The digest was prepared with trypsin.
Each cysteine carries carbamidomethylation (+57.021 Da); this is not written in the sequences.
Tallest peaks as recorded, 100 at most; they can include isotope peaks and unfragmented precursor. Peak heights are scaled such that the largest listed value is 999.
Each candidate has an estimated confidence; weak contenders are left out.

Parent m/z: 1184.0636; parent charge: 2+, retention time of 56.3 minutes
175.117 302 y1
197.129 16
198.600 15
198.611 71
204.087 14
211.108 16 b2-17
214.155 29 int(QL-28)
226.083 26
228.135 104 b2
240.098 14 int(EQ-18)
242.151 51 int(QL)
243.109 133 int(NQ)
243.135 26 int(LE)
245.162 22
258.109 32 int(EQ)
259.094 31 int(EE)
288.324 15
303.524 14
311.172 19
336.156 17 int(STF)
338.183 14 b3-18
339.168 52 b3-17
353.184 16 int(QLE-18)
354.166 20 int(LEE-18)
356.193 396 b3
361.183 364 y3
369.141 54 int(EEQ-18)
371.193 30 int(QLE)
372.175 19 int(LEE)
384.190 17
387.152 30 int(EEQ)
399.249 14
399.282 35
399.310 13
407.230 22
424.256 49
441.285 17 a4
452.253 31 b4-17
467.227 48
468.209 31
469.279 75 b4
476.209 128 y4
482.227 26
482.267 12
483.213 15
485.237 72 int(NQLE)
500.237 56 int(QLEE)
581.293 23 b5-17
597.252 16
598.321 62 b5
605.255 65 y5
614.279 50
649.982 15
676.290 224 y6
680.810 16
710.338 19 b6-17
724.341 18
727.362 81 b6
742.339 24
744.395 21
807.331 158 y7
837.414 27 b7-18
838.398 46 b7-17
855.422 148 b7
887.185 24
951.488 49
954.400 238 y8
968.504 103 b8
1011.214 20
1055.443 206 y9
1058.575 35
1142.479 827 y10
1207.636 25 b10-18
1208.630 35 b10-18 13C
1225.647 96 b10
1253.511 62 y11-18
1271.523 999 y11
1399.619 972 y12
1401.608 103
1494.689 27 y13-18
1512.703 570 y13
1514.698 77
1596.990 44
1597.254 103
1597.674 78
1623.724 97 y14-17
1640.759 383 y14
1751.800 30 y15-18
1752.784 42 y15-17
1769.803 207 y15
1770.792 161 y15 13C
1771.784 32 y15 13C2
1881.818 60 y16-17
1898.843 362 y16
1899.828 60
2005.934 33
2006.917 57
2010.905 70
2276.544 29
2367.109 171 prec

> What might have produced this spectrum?
INQLEEQLKESTFMAEDADR, 99%